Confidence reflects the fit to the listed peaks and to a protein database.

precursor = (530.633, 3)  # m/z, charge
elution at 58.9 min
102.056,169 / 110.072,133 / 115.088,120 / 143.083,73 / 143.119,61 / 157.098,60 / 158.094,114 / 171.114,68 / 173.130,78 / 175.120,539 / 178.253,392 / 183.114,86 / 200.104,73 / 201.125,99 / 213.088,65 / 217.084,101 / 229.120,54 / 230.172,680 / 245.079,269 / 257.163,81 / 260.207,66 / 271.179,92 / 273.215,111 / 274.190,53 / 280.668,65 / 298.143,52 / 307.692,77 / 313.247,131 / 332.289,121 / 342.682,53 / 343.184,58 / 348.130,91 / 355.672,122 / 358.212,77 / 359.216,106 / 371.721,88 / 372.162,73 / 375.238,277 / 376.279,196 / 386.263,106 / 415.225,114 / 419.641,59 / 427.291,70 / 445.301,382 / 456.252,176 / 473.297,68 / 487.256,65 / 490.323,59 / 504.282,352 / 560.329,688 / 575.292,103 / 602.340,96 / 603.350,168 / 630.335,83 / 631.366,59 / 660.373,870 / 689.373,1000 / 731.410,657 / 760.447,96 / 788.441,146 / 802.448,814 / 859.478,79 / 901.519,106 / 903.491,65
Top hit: SK(+229.16)DEVAAGVETVR - 99%
Modifications: a TMT 6/10/11-plex tag on K2; Molecular formula: C64[13C]4H117N18[15N]O24; Theoretical neutral mass: 1588.8623 Da; Bond coverage: 11 of 12; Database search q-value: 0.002; Observed mass: 1588.877 Da
Annotation: y1 = 175.120, y2 = 274.190, y3 = 375.238, y4 = 504.282, y5 = 603.350, y6 = 660.373, y7 = 731.410, y8 = 802.448, y9 = 901.519, b2 = 445.301, b3 = 560.329, b3^2 = 280.668, b4 = 689.373, b5 = 788.441, b6 = 859.478, y1-NH3 = 158.094, y2-NH3 = 257.163, y3-NH3 = 358.212, y4-NH3 = 487.256, b2-H2O = 427.291, a5 = 760.447, internal-AA-CO = 115.088, internal-AA = 143.083, internal-VA-CO = 143.119, internal-GV = 157.098, internal-VA = 171.114, internal-TV-CO = 173.130, internal-TV-H2O = 183.114, internal-AAG = 200.104, internal-TV = 201.125, internal-DE-CO = 217.084, internal-EV = 229.120, internal-DE = 245.079, internal-K(+229.16)D = 473.297, internal-K(+229.16)DE = 602.340, immonium E = 102.056, tag ion = 230.172

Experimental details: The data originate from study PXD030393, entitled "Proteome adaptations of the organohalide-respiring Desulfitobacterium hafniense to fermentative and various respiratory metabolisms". The sample comes from Desulfitobacterium hafniense DCB-2. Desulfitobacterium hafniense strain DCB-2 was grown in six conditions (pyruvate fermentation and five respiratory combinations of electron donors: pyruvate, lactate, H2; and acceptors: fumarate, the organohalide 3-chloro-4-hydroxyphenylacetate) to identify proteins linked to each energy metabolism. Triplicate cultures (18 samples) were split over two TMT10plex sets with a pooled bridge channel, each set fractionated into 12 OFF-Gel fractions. Recorded for this sample: strain: DCB-2; material: cells; extract: OFF-Gel peptide fraction; fraction: 02. Cleaved with trypsin. Mass spectrometer Orbitrap Fusion Lumos, fragmentation HCD.